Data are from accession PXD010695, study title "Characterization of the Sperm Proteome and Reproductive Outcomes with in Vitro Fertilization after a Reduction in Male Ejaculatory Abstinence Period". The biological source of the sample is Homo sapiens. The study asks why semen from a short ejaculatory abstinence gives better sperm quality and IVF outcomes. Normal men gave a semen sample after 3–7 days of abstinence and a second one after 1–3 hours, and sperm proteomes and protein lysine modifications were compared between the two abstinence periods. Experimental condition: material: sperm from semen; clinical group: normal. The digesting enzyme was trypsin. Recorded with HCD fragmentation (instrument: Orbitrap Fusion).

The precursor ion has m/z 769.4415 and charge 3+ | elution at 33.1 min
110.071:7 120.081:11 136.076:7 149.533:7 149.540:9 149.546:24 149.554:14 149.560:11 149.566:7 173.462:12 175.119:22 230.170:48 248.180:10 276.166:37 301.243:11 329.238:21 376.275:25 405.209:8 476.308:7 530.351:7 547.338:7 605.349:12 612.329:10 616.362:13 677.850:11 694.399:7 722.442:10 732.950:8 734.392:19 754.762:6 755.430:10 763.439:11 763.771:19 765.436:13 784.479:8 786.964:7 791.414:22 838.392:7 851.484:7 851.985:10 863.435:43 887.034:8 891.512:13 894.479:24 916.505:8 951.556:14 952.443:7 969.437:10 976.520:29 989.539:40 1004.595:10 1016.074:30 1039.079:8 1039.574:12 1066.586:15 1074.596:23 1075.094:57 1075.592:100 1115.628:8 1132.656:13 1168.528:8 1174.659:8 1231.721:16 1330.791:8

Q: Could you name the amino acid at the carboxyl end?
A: That is arginine (R).

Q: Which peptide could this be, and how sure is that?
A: [TMT6plex]-VFEEEIVVQIK[TMT6plex]EETR (99%)

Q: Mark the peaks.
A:
1075.592 b7
230.170 tag ion
863.435 b5
989.539 y14++
276.166 y2
1016.074 b13++
976.520 b6
175.119 y1
329.238 b1
734.392 b4
763.771 precursor-NH3+++
1231.721 y8
951.556 b12++
1132.656 y7
616.362 y8++
891.512 y5
605.349 b3
120.081 Imm-F
763.439 precursor-H2O+++
301.243 a1
851.985 y12++ isotope
722.442 y10++
1004.595 y6
1330.791 y9
887.034 b11++
1115.628 y7-NH3
1174.659 b8
405.209 y3
476.308 b2
851.484 y12++
786.964 y11++

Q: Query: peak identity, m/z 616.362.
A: m/z 616.362 is labelled y8++, which refers to the last 8 residues (VQIKEETR), charge 2+.

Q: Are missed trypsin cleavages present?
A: It contains 1, located after K11.